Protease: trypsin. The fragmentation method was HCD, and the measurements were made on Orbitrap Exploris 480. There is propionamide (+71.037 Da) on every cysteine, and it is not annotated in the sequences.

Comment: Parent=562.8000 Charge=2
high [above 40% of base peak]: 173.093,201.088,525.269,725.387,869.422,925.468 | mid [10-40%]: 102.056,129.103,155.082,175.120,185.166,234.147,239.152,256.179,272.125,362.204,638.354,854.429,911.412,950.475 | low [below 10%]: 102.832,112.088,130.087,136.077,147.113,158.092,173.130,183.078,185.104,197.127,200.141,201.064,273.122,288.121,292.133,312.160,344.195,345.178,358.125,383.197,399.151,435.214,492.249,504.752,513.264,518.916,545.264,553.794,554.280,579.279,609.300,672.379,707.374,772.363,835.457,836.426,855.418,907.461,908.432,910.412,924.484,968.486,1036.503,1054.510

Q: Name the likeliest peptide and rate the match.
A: VRPYGVYDR (99%)

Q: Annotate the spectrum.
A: 869.422 -> y7, 239.152 -> b2-NH3, 175.120 -> y1, 950.475 -> b8, 256.179 -> b2, 136.077 -> imm(Y), 435.214 -> y7(2+), 513.264 -> y8(2+), 672.379 -> b6, 504.752 -> y8-NH3(2+), 553.794 -> parent-H2O(2+), 609.300 -> y5, 112.088 -> imm(R-NH3), 554.280 -> parent-NH3(2+), 835.457 -> b7, 158.092 -> y1-NH3, 772.363 -> y6, 273.122 -> y2-NH3
Probably co-isolated: AEAESLYQSK [z=2] - 147.113 -> y1, 201.088 -> b2, 234.147 -> y2, 272.125 -> b3, 362.204 -> y3, 525.269 -> y4, 638.354 -> y5, 725.387 -> y6, 854.429 -> y7, 925.468 -> y8, 1054.510 -> y9